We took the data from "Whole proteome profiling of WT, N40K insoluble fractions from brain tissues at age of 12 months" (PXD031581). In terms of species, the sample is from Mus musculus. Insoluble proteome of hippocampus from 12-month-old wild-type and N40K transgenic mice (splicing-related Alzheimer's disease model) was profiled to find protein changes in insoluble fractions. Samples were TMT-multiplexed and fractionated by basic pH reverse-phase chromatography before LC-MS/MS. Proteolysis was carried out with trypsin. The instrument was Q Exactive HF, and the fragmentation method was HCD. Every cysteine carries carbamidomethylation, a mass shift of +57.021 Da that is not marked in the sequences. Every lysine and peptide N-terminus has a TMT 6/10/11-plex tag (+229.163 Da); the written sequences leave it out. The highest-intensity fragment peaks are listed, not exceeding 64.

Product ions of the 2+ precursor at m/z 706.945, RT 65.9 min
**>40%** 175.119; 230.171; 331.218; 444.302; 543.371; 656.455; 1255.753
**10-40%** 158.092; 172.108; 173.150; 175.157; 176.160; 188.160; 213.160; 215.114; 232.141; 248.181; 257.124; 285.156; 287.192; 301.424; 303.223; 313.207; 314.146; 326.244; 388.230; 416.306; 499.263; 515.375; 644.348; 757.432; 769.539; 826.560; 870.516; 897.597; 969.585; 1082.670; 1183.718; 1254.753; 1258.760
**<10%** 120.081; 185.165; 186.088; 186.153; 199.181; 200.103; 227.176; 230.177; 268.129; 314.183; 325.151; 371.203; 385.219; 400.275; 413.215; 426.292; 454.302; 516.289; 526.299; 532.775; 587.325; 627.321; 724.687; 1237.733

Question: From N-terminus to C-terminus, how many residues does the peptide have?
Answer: A total of 12 residues.

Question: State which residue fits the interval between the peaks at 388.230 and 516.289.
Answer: Observed difference: 128.059. Matching residue: glutamine (Q). Residue mass: 128.059.

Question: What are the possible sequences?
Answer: TLVLIGAQGVGR (prob. 99%)

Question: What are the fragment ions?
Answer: 656.455 b4, 230.171 intact tag, 543.371 b3, 331.218 b1, 444.302 b2, 175.119 y1, 870.516 y9, 644.348 y7, 303.223 a1, 769.539 b5, 757.432 y8, 1082.670 b9, 969.585 y10, 158.092 y1-NH3, 826.560 b6, 215.114 y2-NH3, 416.306 a2, 314.146 GAQG internal, 388.230 y4, 213.160 LV internal, 515.375 a3, 285.156 QGV internal, 232.141 y2, 897.597 b7, 499.263 y5-NH3, 172.108 AQ-CO internal, 257.124 GAQ internal, 326.244 LVL internal, 426.292 b2-H2O, 186.088 QG internal, 314.183 y3-NH3, 227.176 LI internal, 516.289 y5, 587.325 y6, 371.203 y4-NH3, 627.321 y7-NH3, 199.181 LI-CO internal, 185.165 LV-CO internal, 200.103 AQ internal